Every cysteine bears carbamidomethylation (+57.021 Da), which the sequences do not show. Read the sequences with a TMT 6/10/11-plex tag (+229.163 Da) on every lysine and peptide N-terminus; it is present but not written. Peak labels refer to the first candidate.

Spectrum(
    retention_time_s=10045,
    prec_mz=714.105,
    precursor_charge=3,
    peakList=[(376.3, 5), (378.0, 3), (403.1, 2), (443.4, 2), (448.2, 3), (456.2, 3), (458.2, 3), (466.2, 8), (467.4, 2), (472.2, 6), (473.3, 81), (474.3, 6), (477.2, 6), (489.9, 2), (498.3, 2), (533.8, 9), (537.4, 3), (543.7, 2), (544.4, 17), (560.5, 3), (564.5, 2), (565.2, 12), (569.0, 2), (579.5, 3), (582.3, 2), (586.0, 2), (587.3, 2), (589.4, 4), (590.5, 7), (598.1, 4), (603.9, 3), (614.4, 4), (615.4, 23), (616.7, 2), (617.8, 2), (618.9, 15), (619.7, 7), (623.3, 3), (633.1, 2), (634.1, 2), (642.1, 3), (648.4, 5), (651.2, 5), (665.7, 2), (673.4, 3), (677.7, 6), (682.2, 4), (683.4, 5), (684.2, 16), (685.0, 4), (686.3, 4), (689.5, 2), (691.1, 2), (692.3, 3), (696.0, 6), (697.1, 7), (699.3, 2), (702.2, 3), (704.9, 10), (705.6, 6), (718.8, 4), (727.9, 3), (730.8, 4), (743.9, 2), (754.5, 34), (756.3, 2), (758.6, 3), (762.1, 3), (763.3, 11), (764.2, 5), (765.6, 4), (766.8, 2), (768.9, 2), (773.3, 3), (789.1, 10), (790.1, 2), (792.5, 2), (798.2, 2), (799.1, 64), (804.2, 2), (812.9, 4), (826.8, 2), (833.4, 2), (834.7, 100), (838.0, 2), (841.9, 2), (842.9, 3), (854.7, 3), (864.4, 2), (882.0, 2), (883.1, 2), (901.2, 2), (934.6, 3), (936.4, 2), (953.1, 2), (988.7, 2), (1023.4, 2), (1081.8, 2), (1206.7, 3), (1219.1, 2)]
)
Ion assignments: y1+ 376.3; y2+ 473.3; y2+ isotope 474.3; b8++ 533.8; y3+ 544.4; b3+ 589.4; y4+ 615.4; b10++ 618.9; b11++ 684.2; b13-H2O++ 754.5; b13++ 763.3; b14++ 799.1; b15++ 834.7; b6+ 854.7
Rank 1: FVLPPAVLLGMSAAAPK
Posterior probability: 99%
Molecular formula: C96[13C]8H172N20[15N]2O23S; Calculated mass: 2139.2895 Da; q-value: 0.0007; Measured neutral mass: 2139.293 Da

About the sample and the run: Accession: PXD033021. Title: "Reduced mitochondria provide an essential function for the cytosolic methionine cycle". Sample: Paratrimastix pyriformis. The sample: material: cells; tmt channels: differential centrifugation subcellular fractions (LOPIT). The proteins underwent trypsin digestion. Instrument: Orbitrap Fusion (fragmentation by CID). Fragment masses are of low resolution, good to about 0.5 m/z.